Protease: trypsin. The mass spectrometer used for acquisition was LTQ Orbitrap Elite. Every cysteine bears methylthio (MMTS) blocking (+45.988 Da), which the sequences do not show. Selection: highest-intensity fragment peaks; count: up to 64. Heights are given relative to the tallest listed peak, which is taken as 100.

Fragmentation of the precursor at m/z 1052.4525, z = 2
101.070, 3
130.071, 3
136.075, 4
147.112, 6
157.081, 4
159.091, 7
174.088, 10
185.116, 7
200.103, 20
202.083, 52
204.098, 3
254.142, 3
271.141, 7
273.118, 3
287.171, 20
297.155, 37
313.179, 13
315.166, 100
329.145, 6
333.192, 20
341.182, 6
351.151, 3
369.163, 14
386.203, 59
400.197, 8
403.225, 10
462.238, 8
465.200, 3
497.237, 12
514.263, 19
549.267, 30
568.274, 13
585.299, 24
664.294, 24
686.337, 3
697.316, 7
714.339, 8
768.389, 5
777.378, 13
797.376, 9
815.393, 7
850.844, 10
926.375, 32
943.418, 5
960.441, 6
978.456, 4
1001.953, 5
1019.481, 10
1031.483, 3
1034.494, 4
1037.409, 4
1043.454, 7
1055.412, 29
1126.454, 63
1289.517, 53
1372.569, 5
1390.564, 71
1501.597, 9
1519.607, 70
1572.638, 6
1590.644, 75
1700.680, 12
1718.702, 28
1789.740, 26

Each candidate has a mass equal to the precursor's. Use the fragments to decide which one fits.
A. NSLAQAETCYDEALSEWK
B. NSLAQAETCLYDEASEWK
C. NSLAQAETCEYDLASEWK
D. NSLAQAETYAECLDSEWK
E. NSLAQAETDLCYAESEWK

The peptide is NSLAQAETYAECLDSEWK (D).

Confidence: 0.99
Ions assigned: 101.070 Imm-Q; 136.075 Imm-Y; 147.112 y1; 159.091 Imm-W; 174.088 a2; 200.103 int(AQ); 202.083 b2; 271.141 int(AQA); 287.171 a3; 297.155 b3-H2O; 315.166 b3; 329.145 int(QAE); 333.192 y2; 386.203 b4; 462.238 y3; 465.200 int(AETY); 497.237 b5-NH3; 514.263 b5; 549.267 y4; 568.274 b6-NH3; 585.299 b6; 664.294 y5; 697.316 b7-NH3; 714.339 b7; 777.378 y6; 797.376 b8-H2O; 815.393 b8; 850.844 y14-H2O(2+); 926.375 y7; 960.441 b9-H2O; 978.456 b9; 1031.483 b10-H2O; 1037.409 y8-H2O; 1043.454 parent-H2O(2+); 1055.412 y8; 1126.454 y9; 1289.517 y10; 1390.564 y11; 1501.597 y12-H2O; 1519.607 y12; 1572.638 y13-H2O; 1590.644 y13; 1700.680 y14-H2O; 1718.702 y14; 1789.740 y15